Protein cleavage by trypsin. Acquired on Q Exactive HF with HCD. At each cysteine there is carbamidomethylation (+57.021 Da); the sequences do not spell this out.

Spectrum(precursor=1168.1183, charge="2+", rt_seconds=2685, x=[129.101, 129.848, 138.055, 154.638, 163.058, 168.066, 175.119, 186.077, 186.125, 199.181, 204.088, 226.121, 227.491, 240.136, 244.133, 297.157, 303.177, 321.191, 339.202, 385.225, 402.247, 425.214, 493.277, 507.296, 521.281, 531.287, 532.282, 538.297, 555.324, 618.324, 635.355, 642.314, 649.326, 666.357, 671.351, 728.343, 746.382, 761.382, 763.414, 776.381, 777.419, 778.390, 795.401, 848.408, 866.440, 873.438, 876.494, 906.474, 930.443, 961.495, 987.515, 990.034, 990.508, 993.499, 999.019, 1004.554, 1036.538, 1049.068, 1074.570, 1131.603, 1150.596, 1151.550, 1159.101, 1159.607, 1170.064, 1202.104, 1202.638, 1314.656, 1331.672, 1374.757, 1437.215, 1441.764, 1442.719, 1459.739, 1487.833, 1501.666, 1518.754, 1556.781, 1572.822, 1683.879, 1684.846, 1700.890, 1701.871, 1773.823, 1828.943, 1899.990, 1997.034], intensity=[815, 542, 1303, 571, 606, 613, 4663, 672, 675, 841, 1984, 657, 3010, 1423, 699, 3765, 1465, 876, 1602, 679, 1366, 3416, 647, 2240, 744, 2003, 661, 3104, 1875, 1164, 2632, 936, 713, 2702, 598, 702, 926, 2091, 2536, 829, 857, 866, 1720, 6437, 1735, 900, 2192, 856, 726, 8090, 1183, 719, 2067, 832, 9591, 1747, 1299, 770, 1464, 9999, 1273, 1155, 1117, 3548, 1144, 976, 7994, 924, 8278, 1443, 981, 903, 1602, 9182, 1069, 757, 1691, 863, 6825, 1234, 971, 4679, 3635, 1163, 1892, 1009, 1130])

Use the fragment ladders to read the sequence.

The precursor ion (m/z 1168.1183, charge 2+) has a neutral mass of 2334.222 Da.

y-ion ladder, read starting at the C-terminus, from H2O plus a proton (19.018):
y1 175.119: +156.101 = R
y2 303.177: +128.058 = Q
y3 402.247: +99.070 = V
y4 531.287: +129.040 = E
y6 761.382: +230.095 = a gap that may be E + T, or M + V (this step gives no order)
y7 848.408: +87.026 = S
y8 961.495: +113.087 = L/I
y9 1074.570: +113.075 = L/I
y10 1131.603: +57.033 = G
y11 1202.638: +71.035 = A
y12 1331.672: +129.034 = E
y13 1459.739: +128.067 = Q
y14 1572.822: +113.083 = L/I
y15 1700.890: +128.068 = Q
y16 1828.943: +128.053 = Q
y17 1899.990: +71.047 = A
y18 1997.034: +97.044 = P
Interval from the last y ion to the full peptide (MH+): 338.20 = a gap that this step does not resolve

b ladder, starting at 1.007 for a proton, read from the N-terminus:
b 240.136: +239.129 = a gap that this step does not resolve
b 339.202: +99.066 = V
b 507.296: +168.094 = a gap that may be A + P (this step gives no order)
b 635.355: +128.059 = Q
b 763.414: +128.059 = Q
b 876.494: +113.080 = L/I
b 1004.554: +128.060 = Q
b 1374.757: +370.203 = a gap that this step does not resolve
b 1487.833: +113.076 = L/I

What the steps support is [239.129]VPAQQLQEAGLLS[230.095]EVQR; they leave the rest open. Each L may be isoleucine.

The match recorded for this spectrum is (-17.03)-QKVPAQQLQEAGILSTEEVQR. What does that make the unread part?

(-17.03)-QK accounts for the 239.129 gap (calc. 239.127).
TE accounts for the 230.095 gap (calc. 230.090).
Peptide mass: 2334.218 Da (calculated).

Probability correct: 0.99
Annotation: 1131.603: y10, 999.019: y18²⁺, 1459.739: y13, 1331.672: y12, 961.495: y8, 1202.638: y11, 1572.822: y14, 848.408: y7, 1700.890: y15, 175.119: y1, 297.157: int. PAQ, 1159.607: precursor-NH3²⁺, 425.214: int. PAQQ, 538.297: int. PAQQL, 666.357: y12²⁺, 635.355: b6, 763.414: b7, 507.296: b5, 876.494: b8, 761.382: y6, 990.508: y18-NH3²⁺, 531.287: y4, 1828.943: y16, 1004.554: b9, 339.202: b3, 1442.719: y13-NH3, 303.177: y2, 1074.570: y9, 1374.757: b13, 240.136: b2, 402.247: y3, 1683.879: y15-NH3, 987.515: b9-NH3, 618.324: b6-NH3, 1997.034: y18, 1159.101: precursor-H2O²⁺, 1487.833: b14, 1899.990: y17, 642.314: y5-H2O, 746.382: b7-NH3, 1314.656: y12-NH3, 321.191: b3-H2O, 778.390: y14-NH3²⁺, 906.474: y16-NH3²⁺, 385.225: y3-NH3